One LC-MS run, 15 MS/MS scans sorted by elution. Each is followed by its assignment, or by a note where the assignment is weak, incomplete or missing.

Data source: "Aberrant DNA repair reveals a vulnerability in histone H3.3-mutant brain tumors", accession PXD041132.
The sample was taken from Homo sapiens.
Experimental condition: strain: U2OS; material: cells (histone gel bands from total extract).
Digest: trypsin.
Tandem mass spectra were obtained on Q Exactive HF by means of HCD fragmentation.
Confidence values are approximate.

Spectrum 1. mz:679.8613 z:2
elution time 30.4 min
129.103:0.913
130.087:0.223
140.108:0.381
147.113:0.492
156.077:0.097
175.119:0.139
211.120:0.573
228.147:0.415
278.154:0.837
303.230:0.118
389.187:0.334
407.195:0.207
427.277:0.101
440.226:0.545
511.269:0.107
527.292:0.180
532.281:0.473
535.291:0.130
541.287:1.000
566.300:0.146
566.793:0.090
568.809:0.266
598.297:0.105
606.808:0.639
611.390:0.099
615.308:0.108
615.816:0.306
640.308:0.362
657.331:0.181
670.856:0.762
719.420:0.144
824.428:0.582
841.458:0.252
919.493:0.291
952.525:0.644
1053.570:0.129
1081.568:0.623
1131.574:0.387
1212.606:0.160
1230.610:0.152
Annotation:
- y1-H2O, 129.103
- y1-NH3, 130.087
- y1, 147.113
- b2-NH3, 211.120
- b2, 228.147
- y2, 278.154
- y3-H2O, 389.187
- y3, 407.195
- b4, 440.226
- b5, 511.269
- b9-H2O++, 532.281
- y4, 535.291
- b9++, 541.287
- b10-NH3++, 598.297
- b10++, 606.808
- b6, 640.308
- precursor-H2O++, 670.856
- y5, 719.420
- b7, 824.428
- y7, 919.493
- b8, 952.525
- a9, 1053.570
- b9, 1081.568
- y9, 1131.574
- b10, 1212.606
ID: ARPDAEK[Propionyl]KEMK (90%)
Elemental formula: C57H99N17O19S | Bonds covered: 8 of 10 | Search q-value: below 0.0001

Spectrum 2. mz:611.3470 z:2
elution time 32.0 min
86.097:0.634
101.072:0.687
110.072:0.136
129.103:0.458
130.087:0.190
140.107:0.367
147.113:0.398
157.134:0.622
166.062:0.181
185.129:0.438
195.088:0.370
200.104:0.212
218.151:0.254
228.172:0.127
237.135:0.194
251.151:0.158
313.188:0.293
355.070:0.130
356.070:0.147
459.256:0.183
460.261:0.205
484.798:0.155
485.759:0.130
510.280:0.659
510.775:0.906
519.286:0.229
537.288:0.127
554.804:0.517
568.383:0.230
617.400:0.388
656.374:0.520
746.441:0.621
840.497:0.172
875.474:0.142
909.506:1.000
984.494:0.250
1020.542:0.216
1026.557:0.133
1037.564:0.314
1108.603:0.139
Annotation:
- L/I immonium, 86.097
- Q immonium, 101.072
- y1-H2O, 129.103
- y1-NH3, 130.087
- y1, 147.113
- a2, 157.134
- b2, 185.129
- int AQ, 200.104
- y2, 218.151
- b3, 313.188
- y8-H2O++, 510.280
- y8-NH3++, 510.775
- y8++, 519.286
- y9++, 554.804
- y5, 617.400
- y6, 746.441
- y7, 909.506
- y8-NH3, 1020.542
- y8, 1037.564
- y9, 1108.603
ID: LAQYESK[Propionyl]KAK (55%); LAQYESKK[Propionyl]AK (30%)

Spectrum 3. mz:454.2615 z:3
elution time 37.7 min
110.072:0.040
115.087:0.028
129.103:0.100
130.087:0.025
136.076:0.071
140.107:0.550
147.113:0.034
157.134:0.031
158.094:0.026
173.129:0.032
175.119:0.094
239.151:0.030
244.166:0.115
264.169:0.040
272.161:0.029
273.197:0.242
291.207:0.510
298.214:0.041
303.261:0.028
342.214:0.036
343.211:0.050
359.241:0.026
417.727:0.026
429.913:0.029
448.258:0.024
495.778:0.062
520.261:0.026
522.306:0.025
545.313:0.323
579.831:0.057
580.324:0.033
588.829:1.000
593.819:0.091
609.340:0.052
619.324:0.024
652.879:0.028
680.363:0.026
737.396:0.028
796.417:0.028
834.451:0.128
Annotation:
- Y immonium, 136.076
- a1, 157.134
- y1-NH3, 158.094
- y1, 175.119
- a2, 244.166
- b4++, 264.169
- b2, 272.161
- y2-NH3, 342.214
- int SVR, 343.211
- y2, 359.241
- y7++, 417.727
- precursor-H2O+++, 448.258
- y8++, 495.778
- y3, 522.306
- y9++, 545.313
- y10++, 588.829
- y4, 609.340
- y6, 737.396
- y7, 834.451
ID: K[Propionyl]SVRPGASYK[Propionyl]R (75%); [Propionyl]-KSVRPGASYK[Propionyl]R (10%)

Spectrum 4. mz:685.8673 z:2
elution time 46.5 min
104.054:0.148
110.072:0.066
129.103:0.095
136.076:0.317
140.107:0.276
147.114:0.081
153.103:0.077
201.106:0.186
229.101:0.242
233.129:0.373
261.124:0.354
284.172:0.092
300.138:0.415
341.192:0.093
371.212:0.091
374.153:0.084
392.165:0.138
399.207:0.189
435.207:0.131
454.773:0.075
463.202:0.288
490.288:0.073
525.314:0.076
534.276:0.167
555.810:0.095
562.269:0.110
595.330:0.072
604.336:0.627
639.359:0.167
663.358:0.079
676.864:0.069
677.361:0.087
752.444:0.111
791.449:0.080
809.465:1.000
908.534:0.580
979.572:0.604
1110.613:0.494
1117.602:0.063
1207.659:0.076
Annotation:
- M immonium, 104.054
- H immonium, 110.072
- y1-H2O, 129.103
- Y immonium, 136.076
- y1, 147.114
- int PM-CO, 201.106
- int PM, 229.101
- a2, 233.129
- b2, 261.124
- y2, 284.172
- int PMA, 300.138
- y3, 341.192
- b3-H2O, 374.153
- b3, 392.165
- int PMAV, 399.207
- a4, 435.207
- y8++, 454.773
- b4, 463.202
- y9++, 490.288
- y4, 525.314
- a5, 534.276
- y10++, 555.810
- b5, 562.269
- y11++, 604.336
- y5, 639.359
- precursor-H2O++, 676.864
- precursor-NH3++, 677.361
- y6, 752.444
- y7, 809.465
- y8, 908.534
- y9, 979.572
- y10, 1110.613
- y11, 1207.659
ID: YPMAVGLNK[Propionyl]GHK (90%)
Elemental formula: C62H99N17O16S | Bonds covered: 11 of 11 | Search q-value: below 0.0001

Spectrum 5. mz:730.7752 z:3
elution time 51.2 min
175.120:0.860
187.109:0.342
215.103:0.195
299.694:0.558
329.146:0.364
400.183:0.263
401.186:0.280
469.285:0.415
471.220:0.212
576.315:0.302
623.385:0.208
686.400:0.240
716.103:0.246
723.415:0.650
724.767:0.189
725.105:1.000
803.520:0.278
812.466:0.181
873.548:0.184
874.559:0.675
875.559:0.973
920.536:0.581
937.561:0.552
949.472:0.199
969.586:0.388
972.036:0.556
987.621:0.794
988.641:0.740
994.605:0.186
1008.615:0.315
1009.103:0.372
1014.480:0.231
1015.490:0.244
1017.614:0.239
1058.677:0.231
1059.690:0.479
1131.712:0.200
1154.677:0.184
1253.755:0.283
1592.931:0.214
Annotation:
- y1, 175.120
- y5++, 299.694
- y8++, 469.285
- precursor-H2O+++, 724.767
- precursor-NH3+++, 725.105
- y15++, 812.466
- y8-NH3, 920.536
- y8, 937.561
- b19++, 1008.615
- y19-NH3++, 1009.103
- y19++, 1017.614
- b11, 1154.677
- b12, 1253.755
- b15, 1592.931
ID: RVVLVTSGGTK[Propionyl]VPLEARPVR (35%)

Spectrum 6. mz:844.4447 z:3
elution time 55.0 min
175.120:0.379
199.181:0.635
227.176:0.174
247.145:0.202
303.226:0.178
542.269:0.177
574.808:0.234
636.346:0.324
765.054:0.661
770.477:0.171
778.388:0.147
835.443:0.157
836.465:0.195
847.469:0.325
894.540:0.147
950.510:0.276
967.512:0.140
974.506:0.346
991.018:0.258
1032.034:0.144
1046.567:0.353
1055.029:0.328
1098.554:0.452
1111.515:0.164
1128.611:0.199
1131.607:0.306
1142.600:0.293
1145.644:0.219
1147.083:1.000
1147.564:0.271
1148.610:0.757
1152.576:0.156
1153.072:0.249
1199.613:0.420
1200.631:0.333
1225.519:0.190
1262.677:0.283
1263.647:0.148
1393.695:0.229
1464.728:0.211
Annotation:
- y1, 175.120
- a2, 199.181
- b2, 227.176
- y10++, 574.808
- y5, 636.346
- y7, 836.465
- y8, 950.510
- y10, 1148.610
- y21++, 1152.576
- y21++ isotope, 1153.072
- y12, 1393.695
- y13, 1464.728
ID: LIGDAAK[Propionyl]NQVAMNPTNTVFDAKR selected as M+1 (40%)

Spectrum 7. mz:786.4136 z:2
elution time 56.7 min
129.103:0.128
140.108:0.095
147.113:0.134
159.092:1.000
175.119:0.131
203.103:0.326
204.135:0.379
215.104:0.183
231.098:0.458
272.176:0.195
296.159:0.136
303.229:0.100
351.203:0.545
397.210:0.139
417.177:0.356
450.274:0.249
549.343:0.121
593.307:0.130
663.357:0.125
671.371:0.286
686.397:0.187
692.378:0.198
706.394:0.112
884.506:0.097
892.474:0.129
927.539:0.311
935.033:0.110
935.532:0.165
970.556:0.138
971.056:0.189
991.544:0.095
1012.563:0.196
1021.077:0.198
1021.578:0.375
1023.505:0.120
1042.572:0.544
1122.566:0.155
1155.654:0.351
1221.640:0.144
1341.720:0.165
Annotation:
- y1-H2O, 129.103
- y1, 147.113
- W immonium, 159.092
- a2, 203.103
- y2, 204.135
- b2, 231.098
- y3, 351.203
- b3, 417.177
- y4, 450.274
- y5, 549.343
- y11++, 671.371
- y6, 686.397
- y8, 927.539
- b8, 1023.505
- y9, 1042.572
- b9, 1122.566
- y10, 1155.654
- b10, 1221.640
- y11, 1341.720
ID: TEWLDGK[Propionyl]HVVFGK (90%)
Elemental formula: C74H110N18O20 | Bonds covered: 10 of 12 | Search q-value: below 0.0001

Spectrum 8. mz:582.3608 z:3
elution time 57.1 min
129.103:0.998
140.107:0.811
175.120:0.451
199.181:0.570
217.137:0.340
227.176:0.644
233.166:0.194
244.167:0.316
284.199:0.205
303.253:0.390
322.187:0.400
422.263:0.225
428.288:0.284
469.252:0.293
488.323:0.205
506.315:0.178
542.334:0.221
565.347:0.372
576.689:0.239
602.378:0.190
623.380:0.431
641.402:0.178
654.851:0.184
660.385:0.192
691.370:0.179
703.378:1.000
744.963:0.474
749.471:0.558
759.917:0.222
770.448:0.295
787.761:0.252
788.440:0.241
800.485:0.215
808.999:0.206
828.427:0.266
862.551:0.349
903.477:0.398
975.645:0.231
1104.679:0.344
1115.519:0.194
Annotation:
- y1-H2O, 129.103
- y2, 244.167
- int ALV, 284.199
- y3, 428.288
- y7++, 488.323
- b5, 542.334
- y4, 565.347
- precursor-NH3+++, 576.689
- y9++, 602.378
- b6-H2O, 623.380
- b6, 641.402
- y12++, 744.963
- y5, 749.471
- b7, 770.448
- y13-NH3++, 800.485
- y13++, 808.999
- y6, 862.551
- y7, 975.645
- y8, 1104.679
ID: KQTALVELLK[Propionyl]HK[Propionyl]PK (90%)
Elemental formula: C81H141N21O21 | Bonds covered: 10 of 13 | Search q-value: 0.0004

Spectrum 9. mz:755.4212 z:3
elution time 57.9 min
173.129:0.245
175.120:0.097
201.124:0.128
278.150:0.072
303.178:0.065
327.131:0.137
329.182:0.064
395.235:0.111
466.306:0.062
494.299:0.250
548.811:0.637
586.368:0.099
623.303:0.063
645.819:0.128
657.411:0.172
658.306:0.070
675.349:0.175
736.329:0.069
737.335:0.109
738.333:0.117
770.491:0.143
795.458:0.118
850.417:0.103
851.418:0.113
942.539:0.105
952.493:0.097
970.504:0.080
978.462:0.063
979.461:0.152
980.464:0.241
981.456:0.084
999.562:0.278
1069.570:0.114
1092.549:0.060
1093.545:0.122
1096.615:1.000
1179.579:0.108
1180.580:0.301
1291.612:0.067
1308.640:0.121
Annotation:
- int TV-CO, 173.129
- y1, 175.120
- int TV, 201.124
- y2, 303.178
- int PGGD, 327.131
- int PPTVV, 494.299
- y10++, 548.811
- y4, 586.368
- y5, 657.411
- b6, 675.349
- y6, 770.491
- y15++, 795.458
- y8, 942.539
- b9-H2O, 952.493
- b9, 970.504
- y9, 999.562
- b10, 1069.570
- y10, 1096.615
ID: VGINYQPPTVVPGGDLAK[Propionyl]VQR (90%)
Elemental formula: C102H166N28O30 | Bonds covered: 11 of 20 | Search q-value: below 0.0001

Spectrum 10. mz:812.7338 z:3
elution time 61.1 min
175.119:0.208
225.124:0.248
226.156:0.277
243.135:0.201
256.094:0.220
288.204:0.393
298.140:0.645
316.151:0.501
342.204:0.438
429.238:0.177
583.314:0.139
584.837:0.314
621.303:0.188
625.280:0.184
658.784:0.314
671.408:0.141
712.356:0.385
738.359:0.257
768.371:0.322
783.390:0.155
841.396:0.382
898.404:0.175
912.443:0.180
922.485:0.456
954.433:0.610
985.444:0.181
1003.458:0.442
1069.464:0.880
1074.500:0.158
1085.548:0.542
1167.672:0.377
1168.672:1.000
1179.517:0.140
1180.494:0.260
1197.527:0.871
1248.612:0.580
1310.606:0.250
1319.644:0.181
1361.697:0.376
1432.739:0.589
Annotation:
- int PKIED, 583.314
- b6, 625.280
- int PKIEDE, 712.356
- b7, 738.359
- b8, 922.485
- y9-H2O, 985.444
- y9, 1003.458
- y10, 1074.500
- b9, 1085.548
- b10, 1248.612
- b11, 1361.697
- b12, 1432.739
ID: IADMGHLK[Propionyl]YYLAPKIEDEEGS selected as M+1 (40%)

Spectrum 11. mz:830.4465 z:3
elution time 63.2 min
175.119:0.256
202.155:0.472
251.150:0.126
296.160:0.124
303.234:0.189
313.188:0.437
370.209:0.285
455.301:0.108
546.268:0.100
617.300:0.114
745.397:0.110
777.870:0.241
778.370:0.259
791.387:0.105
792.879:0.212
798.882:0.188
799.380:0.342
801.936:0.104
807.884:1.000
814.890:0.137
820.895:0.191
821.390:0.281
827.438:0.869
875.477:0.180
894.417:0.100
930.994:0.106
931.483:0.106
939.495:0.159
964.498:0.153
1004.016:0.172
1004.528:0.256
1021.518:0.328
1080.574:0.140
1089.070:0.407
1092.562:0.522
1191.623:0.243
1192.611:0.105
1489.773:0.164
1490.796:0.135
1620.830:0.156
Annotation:
- y1, 175.119
- b2-NH3, 296.160
- b2, 313.188
- b3, 370.209
- y4, 546.268
- y5, 617.300
- y13++, 745.397
- y14++, 801.936
- y7, 827.438
- y15++, 875.477
- y16-NH3++, 930.994
- y16++, 939.495
- y8, 964.498
- y17++, 1004.016
- y9, 1021.518
- y19-NH3++, 1080.574
- y19++, 1089.070
- y10, 1092.562
- y11, 1191.623
- y13, 1489.773
ID: K[Propionyl]QGLEQFINK[Propionyl]VAGHPLAQNER (90%)
Elemental formula: C110H177N33O33 | Bonds covered: 15 of 20 | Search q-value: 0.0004

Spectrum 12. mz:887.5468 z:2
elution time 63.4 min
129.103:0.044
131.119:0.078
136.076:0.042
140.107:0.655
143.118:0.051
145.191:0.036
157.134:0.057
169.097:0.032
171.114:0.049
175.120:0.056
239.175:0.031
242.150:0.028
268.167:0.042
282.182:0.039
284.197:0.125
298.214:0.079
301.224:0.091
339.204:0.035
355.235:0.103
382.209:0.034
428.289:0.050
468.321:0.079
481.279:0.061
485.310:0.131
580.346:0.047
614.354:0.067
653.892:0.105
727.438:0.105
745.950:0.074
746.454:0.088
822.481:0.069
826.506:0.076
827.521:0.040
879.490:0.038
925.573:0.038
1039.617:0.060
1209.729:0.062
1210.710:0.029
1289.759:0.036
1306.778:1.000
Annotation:
- y1-H2O, 129.103
- a2, 143.118
- b2, 171.114
- int PGL, 268.167
- int K[Propionyl]P, 282.182
- b3, 284.197
- int LK[Propionyl], 298.214
- int K[Propionyl]PG, 339.204
- int PGLN, 382.209
- y3, 428.289
- b4, 468.321
- int PGLNV, 481.279
- y4, 485.310
- int PGLNVV, 580.346
- y5, 614.354
- y12++, 653.892
- y6, 727.438
- y13++, 745.950
- y13++ isotope, 746.454
- y7, 826.506
- y8, 925.573
- y9, 1039.617
- y11, 1209.729
- y12, 1306.778
ID: GLLK[Propionyl]PGLNVVLEGPK[Propionyl]K (90%)
Elemental formula: C83H144N20O22 | Bonds covered: 11 of 15 | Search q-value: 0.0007

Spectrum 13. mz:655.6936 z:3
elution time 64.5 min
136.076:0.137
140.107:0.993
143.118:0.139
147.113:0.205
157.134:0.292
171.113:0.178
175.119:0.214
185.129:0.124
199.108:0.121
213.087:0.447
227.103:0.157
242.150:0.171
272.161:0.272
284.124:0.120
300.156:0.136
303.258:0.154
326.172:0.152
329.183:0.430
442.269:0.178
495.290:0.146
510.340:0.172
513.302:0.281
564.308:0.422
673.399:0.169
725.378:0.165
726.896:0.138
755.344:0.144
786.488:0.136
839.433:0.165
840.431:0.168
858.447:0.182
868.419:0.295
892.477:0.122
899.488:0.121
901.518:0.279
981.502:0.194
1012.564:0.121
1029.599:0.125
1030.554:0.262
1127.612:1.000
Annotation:
- Y immonium, 136.076
- int GL-CO, 143.118
- y1, 147.113
- int LA-CO, 157.134
- int GL, 171.113
- int LA, 185.129
- int PE-CO, 199.108
- int PD, 213.087
- int PE, 227.103
- int K[Propionyl]G, 242.150
- b2, 272.161
- int APD, 284.124
- int PDL, 326.172
- b3, 329.183
- b4, 442.269
- b5-H2O, 495.290
- y4, 510.340
- b5, 513.302
- y9++, 564.308
- y5, 673.399
- b7, 725.378
- y12++, 726.896
- y6, 786.488
- y7, 901.518
- y8-H2O, 1012.564
- y8, 1030.554
- y9, 1127.612
ID: SK[Propionyl]GLAPDLPEDLYHLIK (90%)
Elemental formula: C91H145N21O27 | Bonds covered: 12 of 16 | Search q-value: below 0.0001

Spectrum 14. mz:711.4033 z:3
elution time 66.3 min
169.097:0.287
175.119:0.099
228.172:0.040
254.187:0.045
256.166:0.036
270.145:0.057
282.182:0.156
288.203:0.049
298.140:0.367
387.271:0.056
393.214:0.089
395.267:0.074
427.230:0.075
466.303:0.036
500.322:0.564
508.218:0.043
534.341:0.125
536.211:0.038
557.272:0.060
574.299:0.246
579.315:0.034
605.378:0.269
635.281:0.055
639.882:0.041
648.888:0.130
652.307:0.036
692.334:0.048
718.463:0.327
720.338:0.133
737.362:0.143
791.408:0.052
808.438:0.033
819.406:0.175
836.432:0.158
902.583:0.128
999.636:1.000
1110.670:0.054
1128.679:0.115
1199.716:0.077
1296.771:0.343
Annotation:
- int PA, 169.097
- y1, 175.119
- a2, 228.172
- int PK[Propionyl]-CO, 254.187
- b2, 256.166
- int PK[Propionyl], 282.182
- y2, 288.203
- int PAE, 298.140
- y3, 387.271
- int PK[Propionyl]L, 395.267
- b4, 427.230
- int PK[Propionyl]LA, 466.303
- y8++, 500.322
- y4, 534.341
- b5-NH3, 557.272
- b5, 574.299
- int PAEPK[Propionyl], 579.315
- y5, 605.378
- y11-H2O++, 639.882
- y11++, 648.888
- y6, 718.463
- b6-NH3, 720.338
- b6, 737.362
- a7, 808.438
- b7-NH3, 819.406
- b7, 836.432
- y7, 902.583
- y8, 999.636
- y9-H2O, 1110.670
- y9, 1128.679
- y10, 1199.716
- y11, 1296.771
ID: [Propionyl]-KAGNFYVPAEPK[Propionyl]LAFVIR (50%); K[Propionyl]AGNFYVPAEPK[Propionyl]LAFVIR (35%)

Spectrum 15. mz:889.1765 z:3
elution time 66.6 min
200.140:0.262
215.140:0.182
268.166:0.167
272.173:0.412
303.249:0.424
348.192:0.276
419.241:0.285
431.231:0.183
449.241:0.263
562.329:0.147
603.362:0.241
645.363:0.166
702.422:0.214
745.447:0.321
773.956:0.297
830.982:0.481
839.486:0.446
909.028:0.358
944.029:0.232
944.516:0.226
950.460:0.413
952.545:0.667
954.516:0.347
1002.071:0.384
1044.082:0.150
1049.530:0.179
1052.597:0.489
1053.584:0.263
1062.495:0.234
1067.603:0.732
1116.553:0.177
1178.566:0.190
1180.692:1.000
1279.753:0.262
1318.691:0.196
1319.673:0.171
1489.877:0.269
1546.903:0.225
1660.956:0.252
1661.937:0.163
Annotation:
- b2, 215.140
- int GPL, 268.166
- y2, 272.173
- int YK[Propionyl], 348.192
- y3, 419.241
- int TYK[Propionyl]-H2O, 431.231
- int TYK[Propionyl], 449.241
- b4, 562.329
- y4, 603.362
- b5-H2O, 645.363
- y5, 702.422
- y12++, 745.447
- y13++, 773.956
- y14++, 830.982
- y6, 839.486
- y16++, 909.028
- y17-NH3++, 944.029
- y17++, 952.545
- y7, 954.516
- y18++, 1002.071
- y19-NH3++, 1044.082
- y19++, 1052.597
- y8, 1067.603
- y9, 1180.692
- y10, 1279.753
- y12, 1489.877
- y13, 1546.903
- y14, 1660.956
ID: LTYK[Propionyl]TVSGVNGPLVILDHVK[Propionyl]FPR (90%)
Elemental formula: C125H201N31O33 | Bonds covered: 17 of 22 | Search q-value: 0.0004